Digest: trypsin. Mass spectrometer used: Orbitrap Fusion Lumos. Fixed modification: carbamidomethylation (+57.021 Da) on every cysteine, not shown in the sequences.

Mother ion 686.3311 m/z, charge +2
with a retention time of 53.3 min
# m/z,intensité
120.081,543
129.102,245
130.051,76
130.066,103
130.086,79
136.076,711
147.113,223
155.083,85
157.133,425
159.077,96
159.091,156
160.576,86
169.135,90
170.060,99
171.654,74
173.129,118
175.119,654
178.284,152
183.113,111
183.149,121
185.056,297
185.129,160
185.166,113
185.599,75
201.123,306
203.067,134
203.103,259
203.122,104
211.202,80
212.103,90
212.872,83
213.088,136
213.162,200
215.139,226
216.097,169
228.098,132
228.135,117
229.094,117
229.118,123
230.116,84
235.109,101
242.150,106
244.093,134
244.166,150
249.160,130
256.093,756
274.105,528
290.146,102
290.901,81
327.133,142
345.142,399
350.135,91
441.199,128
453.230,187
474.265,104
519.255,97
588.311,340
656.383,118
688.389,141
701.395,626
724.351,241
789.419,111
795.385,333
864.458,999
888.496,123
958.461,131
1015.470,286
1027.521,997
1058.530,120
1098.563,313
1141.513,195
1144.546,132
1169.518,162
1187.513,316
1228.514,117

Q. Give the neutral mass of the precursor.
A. The m/z less the proton mass (1.00728), all multiplied by 2, is 1370.648 Da.

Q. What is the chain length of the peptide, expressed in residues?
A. It has 12 residues.

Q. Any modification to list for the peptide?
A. None to report.

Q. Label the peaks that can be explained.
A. y1 +R (175.12) | y2 +D (290.15) | y4 +AL (474.27) | y5 +N (588.31) | y6 +L (701.40) | y7 +Y (864.46) | y8 +Y (1027.52) | y9 +A (1098.56) | b2 +DS (203.07) | b3 +A (274.11) | b4 +A (345.14) | b2-H2O (185.06) | b3-H2O (256.09) | b4-H2O (327.13) | int AL-CO (157.13) | int SA (159.08) | int AL (185.13) | int LD-CO (201.12) | int SAA-H2O (212.10) | int LN (228.14) | int LD (229.12) | int SAA (230.12) | int AY (235.11) | imm Y (136.08)

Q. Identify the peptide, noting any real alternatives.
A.
#1 DSAAYYLNALDR (99%)

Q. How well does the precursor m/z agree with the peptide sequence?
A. Theory gives m/z 686.3306; the error is then +0.7 ppm.

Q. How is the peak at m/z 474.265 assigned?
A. The peak at m/z 474.265 belongs to y4, i.e. the last 4 residues (ALDR), charge 1+.

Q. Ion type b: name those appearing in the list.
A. b2, b3 and b4.

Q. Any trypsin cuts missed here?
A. Zero.